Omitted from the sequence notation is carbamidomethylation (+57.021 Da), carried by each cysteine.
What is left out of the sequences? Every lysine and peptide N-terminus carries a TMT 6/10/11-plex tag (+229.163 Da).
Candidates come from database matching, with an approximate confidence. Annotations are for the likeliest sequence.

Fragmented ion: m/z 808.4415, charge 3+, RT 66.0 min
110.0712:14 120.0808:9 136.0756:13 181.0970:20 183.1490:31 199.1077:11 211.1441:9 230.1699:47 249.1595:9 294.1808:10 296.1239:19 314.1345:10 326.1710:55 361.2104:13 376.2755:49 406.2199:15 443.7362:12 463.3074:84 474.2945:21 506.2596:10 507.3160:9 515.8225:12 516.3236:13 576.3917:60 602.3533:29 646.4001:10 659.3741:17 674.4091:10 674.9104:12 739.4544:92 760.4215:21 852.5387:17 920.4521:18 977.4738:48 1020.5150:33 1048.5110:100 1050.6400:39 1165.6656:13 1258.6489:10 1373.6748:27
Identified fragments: y1 +K 376.2755, y2 +S 463.3074, y3 +L 576.3917, y4 +Y 739.4544, y5 +I 852.5387, y7 +PT 1050.6400, y8 +D 1165.6656, b1 +M 361.2104, b2 +L 474.2945, b3 +Q 602.3533, b4 +G 659.3741, b5 +T 760.4215, b6 +C 920.4521, b7 +G 977.4738, b8 +A 1048.5110, b10 +PI 1258.6489, b11 +D 1373.6748, a8 1020.5150, int(PT-H2O) 181.0970, int(PI-CO) 183.1490, int(PT) 199.1077, int(PI) 211.1441, int(DPT-H2O) 296.1239, int(DPT) 314.1345, int(PID) 326.1710, immonium Y 136.0756, cleaved tag 230.1699
Top candidate: MLQGTCGAPIDPTIYLSK, 0.99
Modifications: only the fixed ones | Theoretical neutral mass: 2422.3006 Da | Precursor error: +0.9 ppm | Explained intensity: 86% | Bond coverage: 15 of 17 | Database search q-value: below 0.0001 | Organism: Mus musculus | Precursor neutral mass: 2422.303 Da | Order taken from the database: P9-I10, P12-T13

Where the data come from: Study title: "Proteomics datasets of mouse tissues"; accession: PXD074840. The sample was obtained from Mus musculus. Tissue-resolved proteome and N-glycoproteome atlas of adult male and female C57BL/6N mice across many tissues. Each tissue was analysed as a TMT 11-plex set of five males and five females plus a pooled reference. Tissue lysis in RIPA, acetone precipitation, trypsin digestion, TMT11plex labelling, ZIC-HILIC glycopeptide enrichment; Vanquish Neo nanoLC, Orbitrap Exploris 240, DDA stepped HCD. Sample details: strain: C57BL/6N; sex: male and female mixed in TMT set. The protease used was trypsin. Acquired on Orbitrap Exploris 240 with HCD.